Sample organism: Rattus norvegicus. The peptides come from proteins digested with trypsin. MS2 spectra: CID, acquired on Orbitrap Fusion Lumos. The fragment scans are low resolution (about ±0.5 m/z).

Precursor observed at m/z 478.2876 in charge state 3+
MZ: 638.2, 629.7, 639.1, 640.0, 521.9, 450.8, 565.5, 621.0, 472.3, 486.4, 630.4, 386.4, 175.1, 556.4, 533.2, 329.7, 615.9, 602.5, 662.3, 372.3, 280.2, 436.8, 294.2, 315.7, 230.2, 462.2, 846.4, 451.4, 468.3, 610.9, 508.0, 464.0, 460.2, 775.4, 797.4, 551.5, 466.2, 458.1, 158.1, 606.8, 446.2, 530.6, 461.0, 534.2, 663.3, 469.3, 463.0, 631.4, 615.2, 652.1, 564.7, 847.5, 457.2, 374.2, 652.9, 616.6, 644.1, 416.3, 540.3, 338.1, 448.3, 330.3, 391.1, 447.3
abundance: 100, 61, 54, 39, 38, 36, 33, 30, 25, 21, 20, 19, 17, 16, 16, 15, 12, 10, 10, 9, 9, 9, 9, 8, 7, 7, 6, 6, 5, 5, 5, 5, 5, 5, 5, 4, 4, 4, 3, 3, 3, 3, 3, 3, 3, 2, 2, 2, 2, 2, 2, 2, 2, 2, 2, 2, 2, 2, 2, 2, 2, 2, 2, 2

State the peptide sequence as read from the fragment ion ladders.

The precursor is at m/z 478.2876, its charge is 3+, and its neutral mass is 1431.841 Da.

y ladder, read from the C-terminal end, beginning with water plus a proton (19.018):
y1 175.1: +156.1 = R
y(n) 462.2: +287.1 = a gap consistent with M + R, or T + W
y(n) 533.2: +71.0 = A
y(n) 662.3: +129.1 = E
y(n) 775.4: +113.1 = L/I
y(n) 846.4: +71.0 = A
Gap from the last y ion to MH+: 586.4 = K(+229.16) with the terminal +229.16

Partial sequence: [+229.1629]-K[+229.1629]ALEA{287.1}R. Read L as L or I.

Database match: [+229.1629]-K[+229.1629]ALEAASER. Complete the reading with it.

The gap of 287.1 is ASE, calculated 287.112.
Whole peptide: calculated 1431.845 Da, measured 1431.841.

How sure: 0.99
Fragment annotation: [(629.7, "b8^2+"), (521.9, "b6^2+"), (450.8, "b4^2+"), (565.5, "b7^2+"), (621.0, "b8-18^2+"), (472.3, "precursor-18^3+"), (486.4, "b5^2+"), (386.4, "b3^2+"), (175.1, "y1"), (556.4, "b7-18^2+"), (533.2, "y5"), (329.7, "b2^2+"), (662.3, "y6"), (294.2, "b1^2+"), (462.2, "y4"), (846.4, "y8"), (775.4, "y7"), (158.1, "y1-17"), (534.2, "y5 iso1"), (663.3, "y6 iso1"), (847.5, "y8 iso1")]